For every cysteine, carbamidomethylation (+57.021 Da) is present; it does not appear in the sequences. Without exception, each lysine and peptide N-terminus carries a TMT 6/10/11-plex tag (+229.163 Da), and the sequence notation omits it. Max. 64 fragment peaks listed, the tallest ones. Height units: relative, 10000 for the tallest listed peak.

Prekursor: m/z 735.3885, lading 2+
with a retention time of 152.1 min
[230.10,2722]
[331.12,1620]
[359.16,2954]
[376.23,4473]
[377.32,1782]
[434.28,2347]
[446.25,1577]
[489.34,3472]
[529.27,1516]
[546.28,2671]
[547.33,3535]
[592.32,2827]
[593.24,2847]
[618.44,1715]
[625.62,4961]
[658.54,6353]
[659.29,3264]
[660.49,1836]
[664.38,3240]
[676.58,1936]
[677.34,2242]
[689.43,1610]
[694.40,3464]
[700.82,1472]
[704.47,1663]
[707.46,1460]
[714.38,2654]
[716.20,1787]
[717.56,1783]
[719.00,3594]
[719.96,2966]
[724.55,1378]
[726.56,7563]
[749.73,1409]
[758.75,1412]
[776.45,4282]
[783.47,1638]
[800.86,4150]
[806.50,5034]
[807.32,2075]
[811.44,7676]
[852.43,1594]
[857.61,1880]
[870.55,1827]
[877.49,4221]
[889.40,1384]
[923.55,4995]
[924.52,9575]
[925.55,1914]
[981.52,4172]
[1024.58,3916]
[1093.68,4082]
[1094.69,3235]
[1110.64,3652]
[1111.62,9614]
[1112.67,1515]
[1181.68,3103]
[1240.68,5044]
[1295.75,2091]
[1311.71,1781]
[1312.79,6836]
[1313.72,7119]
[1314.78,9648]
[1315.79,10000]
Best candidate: ESFAFLWAGGR
Confidence: 99%
Modified residues: only the fixed ones | Cleavages seen: 9 of 10 | Measured neutral mass: 1468.762 Da | Peptide ends: one end was not made by the enzyme
Assignments: 331.12 -> a1+, 359.16 -> b1+, 446.25 -> b2+, 529.27 -> y5-NH3+, 546.28 -> y5+, 593.24 -> b3+, 659.29 -> y6+, 664.38 -> b4+, 726.56 -> prec-H2O++, 783.47 -> a5+, 806.50 -> y7+, 807.32 -> y7+ 13C, 811.44 -> b5+, 877.49 -> y8+, 924.52 -> b6+, 925.55 -> b6+ 13C, 1024.58 -> y9+, 1110.64 -> b7+, 1111.62 -> y10+, 1112.67 -> y10+ 13C, 1181.68 -> b8+, 1295.75 -> b10+

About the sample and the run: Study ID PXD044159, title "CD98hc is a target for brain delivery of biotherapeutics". The biological source of the sample is Homo sapiens. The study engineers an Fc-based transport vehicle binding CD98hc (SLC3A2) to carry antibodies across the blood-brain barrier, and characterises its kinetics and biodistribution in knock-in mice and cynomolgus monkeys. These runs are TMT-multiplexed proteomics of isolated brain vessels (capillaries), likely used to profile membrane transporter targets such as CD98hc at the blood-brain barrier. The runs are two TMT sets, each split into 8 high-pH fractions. Digest: trypsin. Note that the data were acquired on Orbitrap Fusion with CID fragmentation. Fragment m/z values are accurate only to about 0.5.